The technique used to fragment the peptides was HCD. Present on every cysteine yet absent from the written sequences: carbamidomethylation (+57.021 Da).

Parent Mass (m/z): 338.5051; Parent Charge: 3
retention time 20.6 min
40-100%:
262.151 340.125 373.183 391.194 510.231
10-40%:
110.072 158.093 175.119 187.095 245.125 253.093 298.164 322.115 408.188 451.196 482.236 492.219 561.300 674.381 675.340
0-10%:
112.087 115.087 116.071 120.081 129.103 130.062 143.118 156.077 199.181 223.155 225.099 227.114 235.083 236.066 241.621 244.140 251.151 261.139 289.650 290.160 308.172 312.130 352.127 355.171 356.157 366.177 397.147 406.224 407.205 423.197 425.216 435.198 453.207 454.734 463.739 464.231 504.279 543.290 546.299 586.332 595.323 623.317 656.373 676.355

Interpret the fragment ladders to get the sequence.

The neutral mass calculated from the precursor m/z 338.5051 and charge 3+ is 1012.493 Da.

y series (read from the C-terminus; start 19.018, water plus a proton):
y1 175.119: +156.101 = R
y2 262.151: +87.032 = S
y3 391.194: +129.043 = E
y4 504.279: +113.085 = L/I
y5 561.300: +57.021 = G
y6 674.381: +113.081 = L/I
Interval from the last y ion to the full peptide (MH+): 339.12 = an open gap

b-ion ladder, read starting at the N-terminus, from a single proton (1.007):
b(n) 340.125: +339.118 = an open gap
b(n) 453.207: +113.082 = L/I
b(n) 510.231: +57.024 = G
b(n) 623.317: +113.086 = L/I
Subtracting water and the last b ion from MH+: 372.17 = tentatively W + W

Reading, N- to C-terminus: [gap 339.118]LGLESR (unresolved stretches are given as masses). I and L are not distinguished.

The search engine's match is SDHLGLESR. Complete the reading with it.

339.118 Da is SDH, whose residues add up to 339.118.
The whole peptide comes to 1012.494 Da, against 1012.493 measured.

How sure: very high, 99%
Peaks accounted for:
262.151 y2
391.194 y3
373.183 y3-H2O
510.231 b5
340.125 b3
110.072 immonium H
175.119 y1
253.093 int. DH
561.300 y5
322.115 b3-H2O
158.093 y1-NH3
674.381 y6
492.219 b5-H2O
187.095 y3-H2O++
245.125 y2-NH3
482.236 a5
623.317 b6
453.207 b4
251.151 int. HL
504.279 y4
543.290 y5-H2O
225.099 int. DH-CO
112.087 immonium R-NH3
425.216 a4
366.177 int. DHL
223.155 int. HL-CO
595.323 a6
463.739 y8++
406.224 y7++
423.197 int. DHLG
244.140 y2-H2O
312.130 a3
435.198 b4-H2O
308.172 int. HLG
656.373 y6-H2O
454.734 y8-H2O++